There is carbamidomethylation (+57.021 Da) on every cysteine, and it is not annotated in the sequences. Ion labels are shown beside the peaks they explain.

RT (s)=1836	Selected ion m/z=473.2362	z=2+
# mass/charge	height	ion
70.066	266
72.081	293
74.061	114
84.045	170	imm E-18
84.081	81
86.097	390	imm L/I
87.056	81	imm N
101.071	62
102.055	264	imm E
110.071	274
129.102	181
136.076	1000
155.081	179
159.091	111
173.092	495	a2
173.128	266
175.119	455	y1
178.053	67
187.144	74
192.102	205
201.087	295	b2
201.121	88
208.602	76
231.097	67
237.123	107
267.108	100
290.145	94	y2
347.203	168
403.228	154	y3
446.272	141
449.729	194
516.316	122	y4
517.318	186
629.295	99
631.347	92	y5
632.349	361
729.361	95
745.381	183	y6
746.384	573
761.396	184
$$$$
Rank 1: AENDLLDR
Confidence: high
PTMs: none; Chemical formula: C38H64N12O16; Explained intensity: 33%; Backbone bonds with an ion: 6 of 7; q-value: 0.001; Residues the ladder does not order: A1-E2
Likely interfering peptide: YTEEHEWVATR/3 at m/z 474.22, with y3 347.20, y4 446.27, y5 632.35, y6 761.40

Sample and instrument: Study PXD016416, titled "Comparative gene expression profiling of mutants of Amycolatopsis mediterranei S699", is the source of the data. Species sampled: Amycolatopsis mediterranei S699. Sample conditions: material: cells. Peptides were generated by digestion with trypsin. Data were collected on Q Exactive.